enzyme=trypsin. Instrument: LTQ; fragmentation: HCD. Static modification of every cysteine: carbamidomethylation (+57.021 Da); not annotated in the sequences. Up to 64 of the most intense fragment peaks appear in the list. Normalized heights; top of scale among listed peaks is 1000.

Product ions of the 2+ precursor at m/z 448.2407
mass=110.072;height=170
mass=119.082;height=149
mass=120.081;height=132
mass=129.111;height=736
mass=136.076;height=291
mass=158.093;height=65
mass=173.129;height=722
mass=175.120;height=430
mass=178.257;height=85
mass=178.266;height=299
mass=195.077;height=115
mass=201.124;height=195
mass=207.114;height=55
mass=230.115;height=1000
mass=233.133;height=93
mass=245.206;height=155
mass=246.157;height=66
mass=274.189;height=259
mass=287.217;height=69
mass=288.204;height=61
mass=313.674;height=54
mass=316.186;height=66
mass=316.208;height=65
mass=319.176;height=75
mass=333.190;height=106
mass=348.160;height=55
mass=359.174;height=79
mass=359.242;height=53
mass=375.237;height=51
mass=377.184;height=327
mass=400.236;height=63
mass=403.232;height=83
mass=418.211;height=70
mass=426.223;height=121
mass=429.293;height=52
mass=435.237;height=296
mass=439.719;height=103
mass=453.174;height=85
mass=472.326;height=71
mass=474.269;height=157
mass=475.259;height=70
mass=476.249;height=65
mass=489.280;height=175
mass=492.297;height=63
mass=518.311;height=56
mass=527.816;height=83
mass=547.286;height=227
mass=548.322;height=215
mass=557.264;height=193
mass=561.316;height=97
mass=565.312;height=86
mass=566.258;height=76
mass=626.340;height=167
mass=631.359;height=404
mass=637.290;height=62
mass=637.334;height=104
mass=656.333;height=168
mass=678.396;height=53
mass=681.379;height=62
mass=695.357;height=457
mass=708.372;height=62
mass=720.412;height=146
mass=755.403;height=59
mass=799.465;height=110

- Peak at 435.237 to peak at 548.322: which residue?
  Spacing 113.085 -> leucine or isoleucine (L/I), residue mass 113.084.

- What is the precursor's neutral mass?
  Mass (neutral) 894.467 Da, computed as (m/z − 1.00728) × 2.

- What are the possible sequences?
  TVM(ox)LPYR (0.95)

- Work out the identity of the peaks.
  173.129 -> a2, 695.357 -> y5, 175.120 -> y1, 631.359 -> y5-CH4SO, 435.237 -> y3, 136.076 -> Imm-Y, 548.322 -> y4, 201.124 -> b2, 418.211 -> y3-NH3, 158.093 -> y1-NH3, 348.160 -> b3

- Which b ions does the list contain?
  b2 and b3.

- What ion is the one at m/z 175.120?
  For m/z 175.120, the assignment is y1: the last residue (R), charge 1+.

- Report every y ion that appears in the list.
  y1, y3, y4 and y5.